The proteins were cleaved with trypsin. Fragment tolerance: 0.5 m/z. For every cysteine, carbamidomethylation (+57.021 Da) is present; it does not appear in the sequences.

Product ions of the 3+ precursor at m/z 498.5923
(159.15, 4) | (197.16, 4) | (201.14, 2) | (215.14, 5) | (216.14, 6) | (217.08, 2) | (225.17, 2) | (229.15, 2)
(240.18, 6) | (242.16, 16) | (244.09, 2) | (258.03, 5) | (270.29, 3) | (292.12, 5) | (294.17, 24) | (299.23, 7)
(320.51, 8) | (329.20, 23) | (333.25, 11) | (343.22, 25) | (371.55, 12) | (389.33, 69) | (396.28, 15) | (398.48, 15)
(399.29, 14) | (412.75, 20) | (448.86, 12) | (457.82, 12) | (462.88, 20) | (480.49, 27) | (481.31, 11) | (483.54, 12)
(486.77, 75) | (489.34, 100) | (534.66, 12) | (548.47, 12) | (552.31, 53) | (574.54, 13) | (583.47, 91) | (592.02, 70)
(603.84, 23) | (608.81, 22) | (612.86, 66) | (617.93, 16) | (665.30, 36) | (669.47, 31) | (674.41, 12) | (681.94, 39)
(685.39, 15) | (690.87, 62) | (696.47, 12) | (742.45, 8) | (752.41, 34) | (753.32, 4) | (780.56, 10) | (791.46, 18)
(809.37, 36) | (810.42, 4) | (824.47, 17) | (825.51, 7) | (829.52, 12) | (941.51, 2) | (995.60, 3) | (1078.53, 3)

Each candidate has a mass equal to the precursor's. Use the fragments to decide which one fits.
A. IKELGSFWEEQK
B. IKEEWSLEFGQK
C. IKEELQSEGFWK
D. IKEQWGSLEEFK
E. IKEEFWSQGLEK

Result: D, IKEQWGSLEEFK. Ion matches (b and y): 5 for A, 6 for B, 9 for C, 15 for D and 6 for E.

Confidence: firm, 99%
Assignments: imm. W = 159.15, b2-NH3+ = 225.17, b2+ = 242.16, y2+ = 294.17, y5++ = 333.25, a3+ or b5++ = 343.22, b6++ = 371.55, y7-H2O++ = 396.28, b8-H2O++ = 462.88, y8-H2O++ = 489.34, y4+ = 552.31, b10-H2O++ = 592.02, y10-H2O++ = 617.93, y5+ = 665.30, b11++ = 674.41, y11-H2O++ = 681.94, b5+ = 685.39, y11++ = 690.87, b6+ = 742.45, y6+ = 752.41, y6+ isotope = 753.32, y7+ = 809.37, y7+ isotope = 810.42, b7+ = 829.52, y8+ = 995.60